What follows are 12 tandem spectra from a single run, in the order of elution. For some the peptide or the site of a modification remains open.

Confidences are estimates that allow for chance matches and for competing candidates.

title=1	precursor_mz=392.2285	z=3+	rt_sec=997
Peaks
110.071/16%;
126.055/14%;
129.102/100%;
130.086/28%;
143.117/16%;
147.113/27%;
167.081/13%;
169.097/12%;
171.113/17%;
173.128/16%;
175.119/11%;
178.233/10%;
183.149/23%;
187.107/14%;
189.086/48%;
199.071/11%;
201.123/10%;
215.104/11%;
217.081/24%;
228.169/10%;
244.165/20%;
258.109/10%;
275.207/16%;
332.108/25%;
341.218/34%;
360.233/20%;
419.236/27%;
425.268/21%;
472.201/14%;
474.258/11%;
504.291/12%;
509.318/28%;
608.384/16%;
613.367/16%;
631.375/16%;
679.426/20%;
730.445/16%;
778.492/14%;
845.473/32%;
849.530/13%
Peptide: KVAVVRT(+79.97)PPK [0.99]
Error: +0.1 ppm
Peaks accounted for: y1 at 147.11 | y2 at 244.17 | y3 at 341.22 | y3^2+ at 171.11 | y8^2+ at 474.26 | b2 at 228.17 | y1-H2O at 129.10 | y1-NH3 at 130.09 | y6-H3PO4 at 679.43 | y7-H3PO4 at 778.49 | y8-H3PO4 at 849.53 | y8-H3PO4^2+ at 425.27

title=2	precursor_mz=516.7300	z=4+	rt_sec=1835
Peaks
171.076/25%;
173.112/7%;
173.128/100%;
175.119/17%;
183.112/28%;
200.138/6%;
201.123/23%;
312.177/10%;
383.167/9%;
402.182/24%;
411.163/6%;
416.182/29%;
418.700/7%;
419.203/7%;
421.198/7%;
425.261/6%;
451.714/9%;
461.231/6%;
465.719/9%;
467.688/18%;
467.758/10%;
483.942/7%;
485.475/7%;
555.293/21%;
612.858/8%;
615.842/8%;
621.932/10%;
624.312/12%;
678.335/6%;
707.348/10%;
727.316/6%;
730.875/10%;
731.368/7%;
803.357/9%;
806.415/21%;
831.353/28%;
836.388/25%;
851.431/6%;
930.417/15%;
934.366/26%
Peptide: SISEGHPWHVPDS(+79.97)PSHSK [0.85]
Error: +0.5 ppm
Peaks accounted for: y5 at 555.29 | y8 at 934.37 | y8^2+ at 467.69 | y12^2+ at 727.32 | y16^3+ at 621.93 | b2 at 201.12 | y6-H3PO4 at 624.31 | y8-H3PO4 at 836.39 | y8-H3PO4^2+ at 418.70 | y12-H3PO4^2+ at 678.34 | b2-H2O at 183.11 | a2 at 173.13 | int(SEGH) at 411.16 | int(HPW) at 421.20 | y8-H3PO4^2+ iso1 at 419.20

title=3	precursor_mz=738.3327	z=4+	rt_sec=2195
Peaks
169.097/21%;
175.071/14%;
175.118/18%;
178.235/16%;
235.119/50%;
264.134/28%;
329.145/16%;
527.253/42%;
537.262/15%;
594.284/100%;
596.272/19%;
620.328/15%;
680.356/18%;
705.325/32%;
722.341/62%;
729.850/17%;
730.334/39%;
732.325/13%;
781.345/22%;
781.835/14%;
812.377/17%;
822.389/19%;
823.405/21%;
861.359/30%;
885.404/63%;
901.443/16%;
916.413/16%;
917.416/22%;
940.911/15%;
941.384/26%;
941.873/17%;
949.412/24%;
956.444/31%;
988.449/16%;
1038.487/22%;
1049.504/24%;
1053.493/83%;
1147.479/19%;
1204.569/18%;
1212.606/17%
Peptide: HPGDAPVLNHPS(+79.97)PPGSQEPAYQGSTSSR [0.75]; else HPGDAPVLNHPSPPGS(+79.97)QEPAYQGSTSSR [0.10]
The peaks do not settle the modification site.
Peaks accounted for for the leading candidate: y1 at 175.12 | y5 at 537.26 | y6 at 594.28 | y7 at 722.34 | y8 at 885.40 | y9 at 956.44 | y10 at 1053.49 | y10^2+ at 527.25 | b2 at 235.12 | b9 at 901.44 | b18^2+ at 949.41 | int(AP) at 169.10 | int(SS) at 175.07

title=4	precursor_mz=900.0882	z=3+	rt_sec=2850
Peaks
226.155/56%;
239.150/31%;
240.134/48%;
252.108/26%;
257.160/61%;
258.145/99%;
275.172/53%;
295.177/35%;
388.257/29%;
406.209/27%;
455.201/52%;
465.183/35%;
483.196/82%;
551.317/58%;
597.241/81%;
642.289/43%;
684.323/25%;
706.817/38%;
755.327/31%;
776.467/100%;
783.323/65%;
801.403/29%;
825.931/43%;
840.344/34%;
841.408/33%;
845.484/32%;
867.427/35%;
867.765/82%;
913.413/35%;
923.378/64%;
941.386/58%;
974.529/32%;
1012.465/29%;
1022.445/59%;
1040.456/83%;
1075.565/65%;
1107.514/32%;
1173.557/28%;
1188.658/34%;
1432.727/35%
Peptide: GGSGSHNWGTVKDELTES(+79.97)PKYIQK [0.99]
Error: -0.3 ppm
Peaks accounted for: y2 at 275.17 | y3 at 388.26 | y4 at 551.32 | y6 at 776.47 | y9 at 1173.56 | b6 at 483.20 | b7 at 597.24 | b8 at 783.32 | b9 at 840.34 | b10 at 941.39 | b11 at 1040.46 | b13^2+ at 642.29 | b14^2+ at 706.82 | y2-H2O at 257.16 | y2-NH3 at 258.15 | y7-H3PO4 at 845.48 | y8-H3PO4 at 974.53 | y9-H3PO4 at 1075.57 | y10-H3PO4 at 1188.66 | y12-H3PO4 at 1432.73 | b6-H2O at 465.18 | b10-H2O at 923.38 | b11-H2O at 1022.45 | a6 at 455.20 | a8 at 755.33 | a11 at 1012.47 | precursor-H3PO4^3+ at 867.43 | int(PK) at 226.16 | int(HN) at 252.11 | precursor-H3PO4^3+ iso1 at 867.77

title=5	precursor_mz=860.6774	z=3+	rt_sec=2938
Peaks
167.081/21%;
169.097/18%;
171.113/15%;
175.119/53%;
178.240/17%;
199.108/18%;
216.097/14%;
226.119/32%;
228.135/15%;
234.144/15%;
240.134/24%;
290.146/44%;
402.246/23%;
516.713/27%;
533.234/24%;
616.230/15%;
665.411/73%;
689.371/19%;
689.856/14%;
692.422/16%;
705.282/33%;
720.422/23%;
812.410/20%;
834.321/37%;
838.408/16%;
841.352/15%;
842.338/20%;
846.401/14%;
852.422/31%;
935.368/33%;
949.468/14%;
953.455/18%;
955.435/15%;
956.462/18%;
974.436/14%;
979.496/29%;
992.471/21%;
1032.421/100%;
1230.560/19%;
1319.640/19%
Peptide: QSYGES(+79.97)PQLLS(+79.97)PTPTEGDQDDR [0.65]; else QSYGES(+79.97)PQLLSPT(+79.97)PTEGDQDDR [0.05]; else QSYGESPQLLS(+79.97)PT(+79.97)PTEGDQDDR [0.05]
The peaks do not settle the modification site.
Peaks accounted for for the leading candidate: y1 at 175.12 | y2 at 290.15 | y4 at 533.23 | y6 at 705.28 | y7 at 834.32 | y8 at 935.37 | y9 at 1032.42 | y9^2+ at 516.71 | b2 at 216.10

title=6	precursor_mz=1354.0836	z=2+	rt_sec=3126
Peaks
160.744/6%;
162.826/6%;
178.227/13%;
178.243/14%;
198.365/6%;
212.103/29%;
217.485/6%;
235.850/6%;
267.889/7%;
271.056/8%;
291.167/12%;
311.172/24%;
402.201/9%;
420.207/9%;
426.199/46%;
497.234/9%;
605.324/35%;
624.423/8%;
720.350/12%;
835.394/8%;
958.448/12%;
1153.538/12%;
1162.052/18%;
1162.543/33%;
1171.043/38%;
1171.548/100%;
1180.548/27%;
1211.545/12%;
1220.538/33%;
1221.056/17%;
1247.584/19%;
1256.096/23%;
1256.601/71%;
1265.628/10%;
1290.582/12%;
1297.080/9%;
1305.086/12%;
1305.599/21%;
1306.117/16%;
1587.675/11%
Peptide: AVPNVDAGSIIS(+79.97)DTERS(+79.97)DDGKESGK [0.25]; else AVPNVDAGS(+79.97)IISDTERS(+79.97)DDGKESGK [0.25]; else AVPNVDAGS(+79.97)IISDT(+79.97)ERSDDGKESGK [0.15]; else AVPNVDAGSIIS(+79.97)DT(+79.97)ERSDDGKESGK [0.15]
The peaks do not settle the modification site.
Peaks accounted for for the leading candidate: y3 at 291.17 | y4 at 420.21 | y6 at 605.32 | y7 at 720.35 | y4-H2O at 402.20 | y12-H3PO4 at 1290.58 | precursor-H3PO4^2+ at 1305.09 | precursor-H3PO4^2+ iso1 at 1305.60

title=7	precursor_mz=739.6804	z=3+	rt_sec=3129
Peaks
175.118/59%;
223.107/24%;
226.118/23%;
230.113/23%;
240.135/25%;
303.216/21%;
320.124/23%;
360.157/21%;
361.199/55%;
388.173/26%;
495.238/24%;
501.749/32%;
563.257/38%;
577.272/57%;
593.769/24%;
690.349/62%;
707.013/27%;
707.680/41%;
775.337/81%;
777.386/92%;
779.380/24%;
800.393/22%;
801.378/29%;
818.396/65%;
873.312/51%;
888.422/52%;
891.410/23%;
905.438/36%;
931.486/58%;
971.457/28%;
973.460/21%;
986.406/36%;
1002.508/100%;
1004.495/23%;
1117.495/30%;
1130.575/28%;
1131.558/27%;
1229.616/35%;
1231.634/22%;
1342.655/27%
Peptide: RSYSS(+79.97)PDITQALQEEEKR [0.65]; else RSYS(+79.97)SPDITQALQEEEKR [0.25]; else RS(+79.97)YSSPDITQALQEEEKR [0.10]
The peaks do not settle the modification site.
Peaks accounted for for the leading candidate: y1 at 175.12 | y2 at 303.22 | y5 at 690.35 | y6 at 818.40 | y7 at 931.49 | y8 at 1002.51 | y9 at 1130.58 | y10 at 1231.63 | b7 at 873.31 | b8 at 986.41 | y6-H2O at 800.39 | y6-NH3 at 801.38 | b5-H3PO4 at 563.26 | b7-H3PO4 at 775.34 | b7-H3PO4^2+ at 388.17 | b8-H3PO4 at 888.42 | b9-H3PO4^2+ at 495.24 | precursor-H3PO4^3+ at 707.01 | int(TQ) at 230.11

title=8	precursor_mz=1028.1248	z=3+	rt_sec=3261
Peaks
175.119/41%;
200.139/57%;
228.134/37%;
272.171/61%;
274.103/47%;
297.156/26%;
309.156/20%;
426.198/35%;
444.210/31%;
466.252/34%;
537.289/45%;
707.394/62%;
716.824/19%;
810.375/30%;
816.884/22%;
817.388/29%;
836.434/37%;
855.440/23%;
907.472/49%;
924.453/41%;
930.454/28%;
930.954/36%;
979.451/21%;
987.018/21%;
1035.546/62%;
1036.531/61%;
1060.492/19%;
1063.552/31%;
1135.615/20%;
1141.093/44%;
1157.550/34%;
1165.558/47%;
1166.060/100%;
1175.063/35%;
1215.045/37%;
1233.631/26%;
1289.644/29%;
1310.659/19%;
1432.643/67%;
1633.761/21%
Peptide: TGDLGIPPNPEDRS(+79.97)PS(+79.97)PEPIYNSEGKR [0.60]
Peaks accounted for: y1 at 175.12 | y9 at 1063.55 | y11 at 1289.64 | b3 at 274.10 | b5 at 444.21 | b5-H2O at 426.20

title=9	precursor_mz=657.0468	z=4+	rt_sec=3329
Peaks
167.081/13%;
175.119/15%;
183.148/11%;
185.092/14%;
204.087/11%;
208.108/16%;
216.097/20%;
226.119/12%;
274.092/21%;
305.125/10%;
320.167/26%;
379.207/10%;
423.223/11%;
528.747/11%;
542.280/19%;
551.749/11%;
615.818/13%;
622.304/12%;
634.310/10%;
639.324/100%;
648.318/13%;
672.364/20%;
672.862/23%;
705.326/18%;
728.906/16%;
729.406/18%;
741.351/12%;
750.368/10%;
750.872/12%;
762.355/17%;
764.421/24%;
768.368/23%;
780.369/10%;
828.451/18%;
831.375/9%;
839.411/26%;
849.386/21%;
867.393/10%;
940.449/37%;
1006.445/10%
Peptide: ETAAAHQASSS(+79.97)PPIDAATAEPYGFR [0.75]; else ETAAAHQASS(+79.97)SPPIDAATAEPYGFR [0.10]
The peaks do not settle the modification site.
Peaks accounted for for the leading candidate: y1 at 175.12 | y3 at 379.21 | y4 at 542.28 | y5 at 639.32 | y5^2+ at 320.17 | y6 at 768.37 | y7 at 839.41 | y8 at 940.45 | b8 at 780.37 | b9 at 867.39 | y5-NH3 at 622.30 | y6-H2O at 750.37 | b8-H2O at 762.36 | b9-H2O at 849.39 | int(PPID) at 423.22

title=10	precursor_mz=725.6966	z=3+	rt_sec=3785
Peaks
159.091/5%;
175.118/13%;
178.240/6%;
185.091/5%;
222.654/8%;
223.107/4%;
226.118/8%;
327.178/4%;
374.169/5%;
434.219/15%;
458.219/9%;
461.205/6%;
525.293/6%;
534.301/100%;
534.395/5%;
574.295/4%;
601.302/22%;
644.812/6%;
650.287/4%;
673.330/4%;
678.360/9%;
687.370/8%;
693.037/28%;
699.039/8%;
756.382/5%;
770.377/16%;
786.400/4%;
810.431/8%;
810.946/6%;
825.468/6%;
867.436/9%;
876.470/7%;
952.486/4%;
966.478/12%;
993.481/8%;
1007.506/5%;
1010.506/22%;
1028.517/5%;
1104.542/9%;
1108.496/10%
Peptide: RTS(+79.97)MPLLNDPQSVPDRLR [0.60]; else RT(+79.97)SMPLLNDPQSVPDRLR [0.30]
The peaks do not settle the modification site.
Peaks accounted for for the leading candidate: y1 at 175.12 | y3^2+ at 222.65 | y9^2+ at 534.30 | y14^2+ at 810.43 | b9 at 1108.50 | y7-NH3 at 825.47 | y9-H2O^2+ at 525.29 | b3-H3PO4 at 327.18 | b4-H3PO4 at 458.22 | b9-H3PO4 at 1010.51 | precursor-H3PO4^3+ at 693.04 | int(PQ) at 226.12

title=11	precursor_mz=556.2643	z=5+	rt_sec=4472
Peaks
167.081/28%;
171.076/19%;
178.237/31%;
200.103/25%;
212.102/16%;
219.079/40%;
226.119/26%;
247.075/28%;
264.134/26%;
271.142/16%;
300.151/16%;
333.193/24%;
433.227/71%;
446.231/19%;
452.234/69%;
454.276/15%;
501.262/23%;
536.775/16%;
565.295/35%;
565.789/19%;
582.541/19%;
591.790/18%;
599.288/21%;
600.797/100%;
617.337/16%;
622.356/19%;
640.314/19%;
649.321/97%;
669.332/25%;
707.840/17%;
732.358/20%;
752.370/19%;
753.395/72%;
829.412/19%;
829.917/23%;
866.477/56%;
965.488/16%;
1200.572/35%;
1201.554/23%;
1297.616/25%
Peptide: GPAGAAAFLHEPPS(+79.97)PPPSFDHYLGHK [0.90]
Error: +1.9 ppm
Peaks accounted for: y4 at 454.28 | y5 at 617.34 | y10 at 1200.57 | y10^2+ at 600.80 | y11 at 1297.62 | y11^2+ at 649.32 | b3 at 226.12 | y10-H2O^2+ at 591.79 | y11-H2O^2+ at 640.31 | y13-H3PO4^2+ at 732.36 | y15-H3PO4^2+ at 829.41 | int(AGA) at 200.10 | y15-H3PO4^2+ iso1 at 829.92

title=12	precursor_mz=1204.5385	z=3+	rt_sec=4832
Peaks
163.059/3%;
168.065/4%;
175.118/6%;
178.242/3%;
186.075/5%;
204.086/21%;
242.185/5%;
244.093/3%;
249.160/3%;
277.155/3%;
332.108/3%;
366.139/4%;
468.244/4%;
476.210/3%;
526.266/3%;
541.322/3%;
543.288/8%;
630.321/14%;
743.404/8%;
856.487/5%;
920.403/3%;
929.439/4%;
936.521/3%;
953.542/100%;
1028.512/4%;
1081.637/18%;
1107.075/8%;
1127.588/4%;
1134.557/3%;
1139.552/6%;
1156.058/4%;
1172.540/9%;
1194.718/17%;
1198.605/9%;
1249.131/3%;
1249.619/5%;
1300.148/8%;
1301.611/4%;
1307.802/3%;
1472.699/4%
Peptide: IS(+79.97)ENYSDKSDVENADESS(+79.97)SSILKPLISPAAER [0.10]; else IS(+79.97)ENYSDKSDVENADES(+79.97)SSSILKPLISPAAER [0.10]; else IS(+79.97)ENYSDKSDVENADESSS(+79.97)SILKPLISPAAER [0.10]; else IS(+79.97)ENYSDKS(+79.97)DVENADESSSSILKPLISPAAER [0.10]
The peaks do not settle the modification site.
Peaks accounted for for the leading candidate: y1 at 175.12 | y5 at 543.29 | y6 at 630.32 | y7 at 743.40 | y8 at 856.49 | y9 at 953.54 | y10 at 1081.64 | y10^2+ at 541.32 | y11 at 1194.72 | y12 at 1307.80 | y5-NH3 at 526.27 | y9-NH3 at 936.52 | y24-H3PO4^2+ at 1249.13 | int(LK) at 242.19 | int(EN) at 244.09 | int(DES) at 332.11

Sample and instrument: Sample organism: Mus musculus. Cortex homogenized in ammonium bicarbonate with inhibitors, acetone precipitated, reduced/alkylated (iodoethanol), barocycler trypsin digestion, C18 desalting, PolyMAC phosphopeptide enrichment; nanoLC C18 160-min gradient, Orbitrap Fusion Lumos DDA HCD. Sample details: strain: C57; material: sensorimotor cortex homogenate; treatment: alpha-synuclein preformed fibrils; time: 3 months post-injection; extract: phosphopeptide enrichment (PolyMAC). Digested with trypsin. Recorded with HCD fragmentation (instrument: Orbitrap Fusion Lumos).